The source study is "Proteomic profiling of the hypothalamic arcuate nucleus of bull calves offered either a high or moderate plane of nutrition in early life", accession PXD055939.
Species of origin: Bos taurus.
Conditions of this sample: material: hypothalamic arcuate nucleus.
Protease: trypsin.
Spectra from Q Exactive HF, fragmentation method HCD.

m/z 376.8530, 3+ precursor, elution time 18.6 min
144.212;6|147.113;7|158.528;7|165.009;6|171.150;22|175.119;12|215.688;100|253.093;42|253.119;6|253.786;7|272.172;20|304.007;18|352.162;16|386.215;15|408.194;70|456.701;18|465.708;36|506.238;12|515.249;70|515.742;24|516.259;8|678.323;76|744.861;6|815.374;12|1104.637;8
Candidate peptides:
  VVDHYENPR: 0.99
Mods: none; Theoretical neutral mass: 1127.5360 Da; Share of listed intensity explained: 56%; Bond coverage: 6 of 8; Observed mass: 1127.537 Da; Order not shown by the fragments: Y5-E6
Fragment annotation:
175.119  y1
272.172  y2
386.215  y3
678.323  y5
815.374  y6
408.194  y6^2+
465.708  y7^2+
456.701  y7-18^2+
506.238  y8-18^2+
171.150  a2
253.093  internal DH
352.162  internal VDH